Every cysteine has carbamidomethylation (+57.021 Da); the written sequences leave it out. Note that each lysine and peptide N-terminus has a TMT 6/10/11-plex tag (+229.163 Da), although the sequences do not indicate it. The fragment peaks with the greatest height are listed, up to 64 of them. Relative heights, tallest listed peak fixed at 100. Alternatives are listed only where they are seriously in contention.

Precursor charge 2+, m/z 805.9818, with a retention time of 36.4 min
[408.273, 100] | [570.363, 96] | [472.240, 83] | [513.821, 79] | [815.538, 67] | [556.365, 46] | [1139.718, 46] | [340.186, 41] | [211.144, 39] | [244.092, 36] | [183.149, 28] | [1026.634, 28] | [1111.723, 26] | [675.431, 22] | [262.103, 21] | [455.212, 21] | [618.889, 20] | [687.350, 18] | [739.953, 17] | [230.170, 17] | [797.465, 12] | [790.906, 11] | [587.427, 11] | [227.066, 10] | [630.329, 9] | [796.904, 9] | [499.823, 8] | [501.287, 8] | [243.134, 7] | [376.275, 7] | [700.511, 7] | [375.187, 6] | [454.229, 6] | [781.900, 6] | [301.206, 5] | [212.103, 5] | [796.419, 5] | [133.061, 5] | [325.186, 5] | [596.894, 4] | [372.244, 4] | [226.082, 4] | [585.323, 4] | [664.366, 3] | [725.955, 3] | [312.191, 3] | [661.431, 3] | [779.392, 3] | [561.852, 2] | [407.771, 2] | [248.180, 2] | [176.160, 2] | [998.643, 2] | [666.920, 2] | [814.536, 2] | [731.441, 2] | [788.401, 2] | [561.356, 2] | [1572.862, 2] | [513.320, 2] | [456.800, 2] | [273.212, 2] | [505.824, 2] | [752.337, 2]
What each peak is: [(133.061, "y1"), (262.103, "y2"), (375.187, "y3"), (472.240, "y4"), (585.323, "y5"), (796.419, "y7"), (587.427, "b1"), (700.511, "b2"), (815.538, "b3"), (1026.634, "b5"), (513.821, "b5 2+"), (1139.718, "b6"), (570.363, "b6 2+"), (618.889, "b7 2+"), (675.431, "b8 2+"), (739.953, "b9 2+"), (244.092, "y2-H2O"), (454.229, "y4-H2O"), (455.212, "y4-NH3"), (779.392, "y7-NH3"), (561.356, "b6-H2O 2+"), (561.852, "b6-NH3 2+"), (666.920, "b8-NH3 2+"), (731.441, "b9-NH3 2+"), (998.643, "a5"), (1111.723, "a6"), (797.465, "precursor-NH3 2+"), (183.149, "int(IP-CO)"), (211.144, "int(IP)"), (212.103, "int(PN)"), (243.134, "int(LE)"), (325.186, "int(PNI)"), (340.186, "int(PLE)"), (664.366, "int(PNIPLE)"), (230.170, "whole tag")]
Top hit: KIDPNIPLEN
Confidence: 99%
Modifications: only the fixed ones | Theoretical neutral mass: 1609.9445 Da | Share of listed intensity explained: 73% | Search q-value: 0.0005 | Precursor neutral mass: 1609.949 Da

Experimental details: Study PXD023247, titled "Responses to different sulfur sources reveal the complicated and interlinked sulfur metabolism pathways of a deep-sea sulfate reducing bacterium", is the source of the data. Organism: Oceanidesulfovibrio marinus. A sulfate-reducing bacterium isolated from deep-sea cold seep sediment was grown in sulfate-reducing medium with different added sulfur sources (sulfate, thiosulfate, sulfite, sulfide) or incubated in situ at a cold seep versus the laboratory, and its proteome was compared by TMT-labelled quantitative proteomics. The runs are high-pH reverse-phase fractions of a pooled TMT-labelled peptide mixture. Experimental condition: run type: fraction series; strain: CS1; material: cells. enzyme=trypsin. MS/MS on Q Exactive Plus, fragmentation by HCD.